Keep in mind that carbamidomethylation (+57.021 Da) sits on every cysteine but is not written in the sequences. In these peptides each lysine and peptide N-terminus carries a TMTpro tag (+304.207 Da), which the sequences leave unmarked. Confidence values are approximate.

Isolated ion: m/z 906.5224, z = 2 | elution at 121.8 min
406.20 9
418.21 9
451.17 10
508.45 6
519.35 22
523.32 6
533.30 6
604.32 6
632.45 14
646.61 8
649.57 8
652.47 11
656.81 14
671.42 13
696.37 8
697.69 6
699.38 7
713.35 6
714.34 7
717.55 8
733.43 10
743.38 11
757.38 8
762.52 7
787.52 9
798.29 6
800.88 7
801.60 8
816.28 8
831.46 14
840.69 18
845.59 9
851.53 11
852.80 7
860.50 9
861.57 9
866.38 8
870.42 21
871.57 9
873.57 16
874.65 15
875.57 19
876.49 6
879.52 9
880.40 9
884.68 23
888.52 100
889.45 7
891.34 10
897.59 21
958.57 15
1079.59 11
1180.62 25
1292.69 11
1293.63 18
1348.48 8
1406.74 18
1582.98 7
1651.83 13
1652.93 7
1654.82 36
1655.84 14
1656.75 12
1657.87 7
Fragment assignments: 671.42 is y6, 1079.59 is y9, 1180.62 is y10, 1293.63 is y11, 1406.74 is y12, 406.20 is b1, 519.35 is b2, 632.45 is b3, 733.43 is b4, 604.32 is a3, 897.59 is precursor-H2O 2+
Peptide: TLLTFCTNGVLLR, probability 99%
Bond coverage: 5 of 12
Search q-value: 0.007
Source protein: 3'-5' RNA helicase YTHDC2 (YTHDC2, Q9H6S0)
Organism: Homo sapiens
Observed mass: 1811.030 Da

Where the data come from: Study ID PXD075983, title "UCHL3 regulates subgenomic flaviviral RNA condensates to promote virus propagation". The sample was taken from Homo sapiens. Sample details: strain: HEK293; material: streptavidin pulldown of cell lysate; extract: biotinylated proteins (BASU proximity labelling, streptavidin enrichment); mixed conditions: ZIKV sfRNA-BoxB or control RNA motif, Zika virus or mock infection. Protease for the digest: trypsin. Data were collected with CID fragmentation on Q Exactive HF. Low-resolution MS/MS; allow 0.5 m/z on fragment masses.